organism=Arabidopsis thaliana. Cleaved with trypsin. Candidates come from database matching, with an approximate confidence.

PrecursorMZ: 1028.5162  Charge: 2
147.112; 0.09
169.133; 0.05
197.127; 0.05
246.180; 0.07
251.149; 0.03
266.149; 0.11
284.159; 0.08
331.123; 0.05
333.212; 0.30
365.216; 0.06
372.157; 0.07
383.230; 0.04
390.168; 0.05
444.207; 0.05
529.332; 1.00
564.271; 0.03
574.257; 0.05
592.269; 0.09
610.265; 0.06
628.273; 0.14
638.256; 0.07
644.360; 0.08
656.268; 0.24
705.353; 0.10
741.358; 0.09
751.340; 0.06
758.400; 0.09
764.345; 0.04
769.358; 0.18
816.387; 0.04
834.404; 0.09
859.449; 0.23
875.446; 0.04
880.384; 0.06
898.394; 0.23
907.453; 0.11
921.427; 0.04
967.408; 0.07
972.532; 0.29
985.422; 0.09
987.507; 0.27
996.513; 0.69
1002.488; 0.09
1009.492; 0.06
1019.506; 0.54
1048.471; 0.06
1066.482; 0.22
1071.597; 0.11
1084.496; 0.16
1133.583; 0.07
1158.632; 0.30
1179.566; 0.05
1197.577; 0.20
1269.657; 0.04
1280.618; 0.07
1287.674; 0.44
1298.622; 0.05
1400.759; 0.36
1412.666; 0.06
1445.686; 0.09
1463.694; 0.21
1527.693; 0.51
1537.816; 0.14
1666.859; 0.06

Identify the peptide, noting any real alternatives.
ELM[Oxidation]EHLESVLTNDPVSVK
Conf.: 99%
Other possibilities: nothing close

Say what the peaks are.
y5 at 529.33 | parent-CH4SO++ at 996.51 | parent-H2O++ at 1019.51 | b13 at 1527.69 | y12 at 1287.67 | y13 at 1400.76 | y11 at 1158.63 | y3 at 333.21 | y9 at 972.53 | b5 at 656.27 | b7 at 898.39 | y8 at 859.45 | b9-H2O at 1066.48 | b13-CH4SO at 1463.69 | b10 at 1197.58 | b6 at 769.36 | b9 at 1084.50 | a5 at 628.27 | y14 at 1537.82 | internal PVS-H2O at 266.15 | y10 at 1071.60 | y16++ at 907.45 | b6-CH4SO at 705.35 | a6 at 741.36 | b8 at 985.42 | y7 at 758.40 | y1 at 147.11 | b5-CH4SO at 592.27 | internal PVS at 284.16 | y6 at 644.36 | b8-H2O at 967.41 | b5-H2O at 638.26 | b3-H2O at 372.16 | b10-CH4SO at 1133.58 | y2 at 246.18 | b11-H2O at 1280.62 | b7-H2O at 880.38 | b12 at 1412.67 | b6-H2O at 751.34 | y15 at 1666.86 | internal TND at 331.12 | b10-H2O at 1179.57 | internal PV-CO at 169.13 | b11 at 1298.62 | internal PV at 197.13 | b3 at 390.17 | internal LTND at 444.21 | y12-H2O at 1269.66 | b8-CH4SO at 921.43 | y16-CH4SO++ at 875.45 | b13++ at 764.35 | internal PVSV at 383.23 | internal HL at 251.15